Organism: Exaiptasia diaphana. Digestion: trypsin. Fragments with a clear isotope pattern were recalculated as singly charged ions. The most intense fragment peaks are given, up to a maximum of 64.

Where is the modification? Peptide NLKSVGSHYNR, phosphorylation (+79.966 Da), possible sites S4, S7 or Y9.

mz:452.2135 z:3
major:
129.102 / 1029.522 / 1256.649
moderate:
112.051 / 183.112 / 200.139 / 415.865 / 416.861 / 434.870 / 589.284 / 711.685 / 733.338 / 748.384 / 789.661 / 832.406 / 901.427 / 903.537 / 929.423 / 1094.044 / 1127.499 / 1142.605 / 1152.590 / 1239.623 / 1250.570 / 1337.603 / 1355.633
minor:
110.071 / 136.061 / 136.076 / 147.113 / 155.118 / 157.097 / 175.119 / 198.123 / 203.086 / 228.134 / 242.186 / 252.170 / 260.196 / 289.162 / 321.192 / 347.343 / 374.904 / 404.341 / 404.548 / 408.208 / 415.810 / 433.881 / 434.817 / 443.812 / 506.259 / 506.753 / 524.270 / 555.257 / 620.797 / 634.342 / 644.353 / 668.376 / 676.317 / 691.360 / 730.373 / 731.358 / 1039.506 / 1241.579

The site of modification is S4; the peptide is NLKS[+79.9663]VGSHYNR. The ion evidence from y5 at 676.317, y6 at 733.338 and y7 at 832.406 matches a modified S4 and not a modification on S7. Fits S4, not Y9: y4 at 589.284, y6 at 733.338 and y7 at 832.406.

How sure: very strong, 99%
Marked peaks:
Imm-H	110.071
Imm-Y	136.076
y1	175.119
a2	200.139
b2	228.134
y2	289.162
y4	589.284
y10(2+)	620.797
b7-H3PO4	668.376
y5	676.317
y6	733.338
y7	832.406
y8-H3PO4	901.427
y9-H3PO4	1029.522
y9	1127.499
y10-H3PO4	1142.605